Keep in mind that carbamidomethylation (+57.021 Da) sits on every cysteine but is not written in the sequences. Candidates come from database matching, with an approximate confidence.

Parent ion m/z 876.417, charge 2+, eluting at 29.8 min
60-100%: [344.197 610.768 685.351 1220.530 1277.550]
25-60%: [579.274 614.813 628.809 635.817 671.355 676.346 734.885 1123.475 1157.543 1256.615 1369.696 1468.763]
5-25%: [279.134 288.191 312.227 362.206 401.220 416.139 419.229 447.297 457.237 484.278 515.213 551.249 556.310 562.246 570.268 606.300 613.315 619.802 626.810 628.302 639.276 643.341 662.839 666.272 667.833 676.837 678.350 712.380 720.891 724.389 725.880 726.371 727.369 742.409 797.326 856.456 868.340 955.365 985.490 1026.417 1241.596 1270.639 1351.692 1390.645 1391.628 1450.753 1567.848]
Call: LTFIGPPASAMDSMGEK
Match probability: 99%
Runners-up: none found
Mods: none
Elemental formula: C76H122N18O25S2
Calculated monoisotopic mass: 1750.8270 Da
Matched intensity: 35%
Bond coverage: 9 of 16
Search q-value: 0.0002
Measured neutral mass: 1750.819 Da
Specificity: one end was not made by the enzyme
Stretches of unproven order: L1-F3, A8-S9, S13-K17
Peak annotations:
m/z 1277.550: y13
m/z 1220.530: y12
m/z 610.768: y12^2
m/z 344.197: b3-18
m/z 1123.475: y11
m/z 362.206: b3
m/z 1270.639: b13-18
m/z 1390.645: y14
m/z 419.229: int(TFIG)
m/z 1026.417: y10
m/z 551.249: y5
m/z 639.276: y13^2
m/z 868.340: y8
m/z 666.272: y6
m/z 797.326: y7
m/z 562.246: y11^2

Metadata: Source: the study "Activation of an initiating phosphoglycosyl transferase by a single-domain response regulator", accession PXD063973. The origin of the sample is Myxococcus xanthus DK 1622. Sample details: strain: DK1622 background; material: cells. Peptides were produced with trypsin as the protease. Peptides were fragmented with HCD and the spectra were recorded on Orbitrap Exploris 480.